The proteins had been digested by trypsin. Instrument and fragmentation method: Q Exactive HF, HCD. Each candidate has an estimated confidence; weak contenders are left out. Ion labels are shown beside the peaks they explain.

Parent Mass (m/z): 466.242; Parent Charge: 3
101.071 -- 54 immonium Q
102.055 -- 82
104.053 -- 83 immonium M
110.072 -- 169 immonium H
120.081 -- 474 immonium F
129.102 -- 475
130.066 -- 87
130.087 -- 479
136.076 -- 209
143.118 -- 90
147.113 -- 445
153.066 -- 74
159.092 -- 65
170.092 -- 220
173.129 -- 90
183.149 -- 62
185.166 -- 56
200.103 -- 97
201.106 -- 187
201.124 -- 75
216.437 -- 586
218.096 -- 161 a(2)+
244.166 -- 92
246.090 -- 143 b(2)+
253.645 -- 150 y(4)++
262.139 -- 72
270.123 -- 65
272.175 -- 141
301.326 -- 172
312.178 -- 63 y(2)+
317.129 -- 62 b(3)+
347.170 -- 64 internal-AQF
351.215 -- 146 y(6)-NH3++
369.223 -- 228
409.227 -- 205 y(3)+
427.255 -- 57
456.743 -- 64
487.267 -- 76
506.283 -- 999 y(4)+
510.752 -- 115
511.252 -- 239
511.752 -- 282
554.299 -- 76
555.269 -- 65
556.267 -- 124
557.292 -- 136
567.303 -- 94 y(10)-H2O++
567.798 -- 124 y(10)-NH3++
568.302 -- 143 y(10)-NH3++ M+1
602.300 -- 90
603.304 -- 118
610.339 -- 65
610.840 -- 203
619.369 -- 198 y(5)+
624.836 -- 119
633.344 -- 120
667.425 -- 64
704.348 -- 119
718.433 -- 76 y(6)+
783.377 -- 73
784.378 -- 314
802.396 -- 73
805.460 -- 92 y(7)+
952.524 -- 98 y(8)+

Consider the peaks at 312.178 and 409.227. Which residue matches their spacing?
The peaks are 97.049 apart, matching proline (P) with residue mass 97.053.

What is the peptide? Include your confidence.
NMAQFSVLPPRH (prob. 0.99)

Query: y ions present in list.
y2, y3, y4, y5, y6, y7 and y8.